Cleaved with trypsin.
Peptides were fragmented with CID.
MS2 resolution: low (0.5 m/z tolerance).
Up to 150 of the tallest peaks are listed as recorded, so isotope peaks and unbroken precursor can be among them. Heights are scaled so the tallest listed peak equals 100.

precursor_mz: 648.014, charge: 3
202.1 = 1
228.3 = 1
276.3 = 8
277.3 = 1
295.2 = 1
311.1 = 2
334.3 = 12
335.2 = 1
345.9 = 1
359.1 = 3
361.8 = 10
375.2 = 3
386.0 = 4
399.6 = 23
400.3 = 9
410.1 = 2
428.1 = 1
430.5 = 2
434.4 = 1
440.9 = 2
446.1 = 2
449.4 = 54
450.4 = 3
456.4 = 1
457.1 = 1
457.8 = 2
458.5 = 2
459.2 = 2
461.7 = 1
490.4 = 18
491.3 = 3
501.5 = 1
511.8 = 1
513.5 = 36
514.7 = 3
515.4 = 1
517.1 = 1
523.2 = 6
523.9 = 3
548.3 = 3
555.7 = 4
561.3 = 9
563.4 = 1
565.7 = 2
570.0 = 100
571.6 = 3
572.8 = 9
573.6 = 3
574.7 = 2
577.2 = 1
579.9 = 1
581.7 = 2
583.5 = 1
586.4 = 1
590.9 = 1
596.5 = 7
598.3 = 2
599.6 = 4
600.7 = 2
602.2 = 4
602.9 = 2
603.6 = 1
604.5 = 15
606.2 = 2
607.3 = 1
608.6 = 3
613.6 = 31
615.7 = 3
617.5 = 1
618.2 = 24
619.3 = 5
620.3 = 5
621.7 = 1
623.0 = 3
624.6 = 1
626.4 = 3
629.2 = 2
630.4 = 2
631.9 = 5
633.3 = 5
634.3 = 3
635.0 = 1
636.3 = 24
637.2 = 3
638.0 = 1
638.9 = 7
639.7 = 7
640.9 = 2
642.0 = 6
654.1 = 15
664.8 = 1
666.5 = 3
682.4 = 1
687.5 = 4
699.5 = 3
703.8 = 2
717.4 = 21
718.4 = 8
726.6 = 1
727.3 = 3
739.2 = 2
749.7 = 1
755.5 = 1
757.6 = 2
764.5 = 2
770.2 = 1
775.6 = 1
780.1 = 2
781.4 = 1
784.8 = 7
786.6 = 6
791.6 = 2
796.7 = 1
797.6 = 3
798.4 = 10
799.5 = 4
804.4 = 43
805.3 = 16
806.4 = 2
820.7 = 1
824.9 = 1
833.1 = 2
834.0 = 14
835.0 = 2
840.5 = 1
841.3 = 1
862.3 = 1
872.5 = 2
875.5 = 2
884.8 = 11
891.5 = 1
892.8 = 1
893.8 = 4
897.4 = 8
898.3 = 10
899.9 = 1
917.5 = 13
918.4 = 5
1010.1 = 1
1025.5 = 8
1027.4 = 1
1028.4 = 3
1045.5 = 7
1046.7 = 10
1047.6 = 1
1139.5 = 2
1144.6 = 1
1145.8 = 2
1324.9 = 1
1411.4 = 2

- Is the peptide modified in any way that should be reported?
  Yes: a TMT 6/10/11-plex tag on the N-terminus.

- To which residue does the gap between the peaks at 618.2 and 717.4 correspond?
  A gap of 99.2 fits valine (V), residue mass 99.1.

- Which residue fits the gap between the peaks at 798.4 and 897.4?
  The separation is 99.0, consistent with valine (V) at residue mass 99.1.

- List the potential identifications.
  {"(tmt)-EPNPMVQLSVQDVTR": "99%"}

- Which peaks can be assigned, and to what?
  276.3 = y2, 375.2 = y3, 490.4 = y4, 618.2 = y5, 717.4 = y6, 804.4 = y7, 917.5 = y8, 459.2 = y8^2, 1045.5 = y9, 523.2 = y9^2, 572.8 = y10^2, 334.3 = b4^2, 798.4 = b5, 399.6 = b5^2, 897.4 = b6, 449.4 = b6^2, 1025.5 = b7, 513.5 = b7^2, 570.0 = b8^2, 613.6 = b9^2, 834.0 = b13^2, 884.8 = b14^2, 604.5 = b9-H2O^2, 654.1 = b10-H2O^2, 561.3 = b8-H2O^2 or b8-NH3^2, 491.3 = y4 isotope, 619.3 = y5 isotope, 718.4 = y6 isotope, 799.5 = b5 isotope, 805.3 = y7 isotope, 918.4 = y8 isotope

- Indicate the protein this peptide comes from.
  Extended synaptotagmin-1 (Esyt1, Q3U7R1, Mus musculus), residues 488 to 502.

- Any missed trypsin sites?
  None.

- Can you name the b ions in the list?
  b4, b5, b6, b7, b8, b9, b13 and b14.

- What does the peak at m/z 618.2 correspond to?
  The signal at m/z 618.2 corresponds to y5, namely the last 5 residues (QDVTR), charge 1+.